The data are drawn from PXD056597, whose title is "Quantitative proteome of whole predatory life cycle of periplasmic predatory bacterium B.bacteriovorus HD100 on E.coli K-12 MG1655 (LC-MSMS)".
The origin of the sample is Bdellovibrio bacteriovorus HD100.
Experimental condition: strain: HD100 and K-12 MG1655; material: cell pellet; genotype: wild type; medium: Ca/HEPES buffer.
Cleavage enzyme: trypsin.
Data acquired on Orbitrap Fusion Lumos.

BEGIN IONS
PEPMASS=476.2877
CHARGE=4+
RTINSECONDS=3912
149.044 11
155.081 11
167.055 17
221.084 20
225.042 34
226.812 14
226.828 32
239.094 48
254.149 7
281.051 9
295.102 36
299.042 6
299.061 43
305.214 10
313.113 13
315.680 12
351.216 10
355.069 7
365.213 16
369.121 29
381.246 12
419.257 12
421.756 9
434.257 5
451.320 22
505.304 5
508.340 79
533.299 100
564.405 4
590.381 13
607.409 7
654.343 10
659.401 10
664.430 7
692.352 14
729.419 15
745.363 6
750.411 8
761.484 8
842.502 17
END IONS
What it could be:
- (+304.21)-NNPVLIGEPGVGK(+304.21)	confident
Modified residues: a TMTpro tag on the N-terminus and a TMTpro tag on K13
Formula: C73[13C]14H146N18[15N]4O24
Monoisotopic mass: 1901.1231 Da
Precursor mass error: -0.8 ppm
Backbone bonds with an ion: 9 of 12
Source protein: Chaperone protein ClpB (clpB, Q6MIV0)
Protein positions: 196-208
Species: Bdellovibrio bacteriovorus
Assigned peaks:
  451.32 y1
  508.34 y2
  607.41 y3
  664.43 y4
  761.48 y5
  381.25 y5 2+
  419.26 b1
  533.30 b2
  729.42 b4
  842.50 b5
  590.38 y3-NH3
  505.30 a2
  254.15 internal-PGV
  305.21 whole tag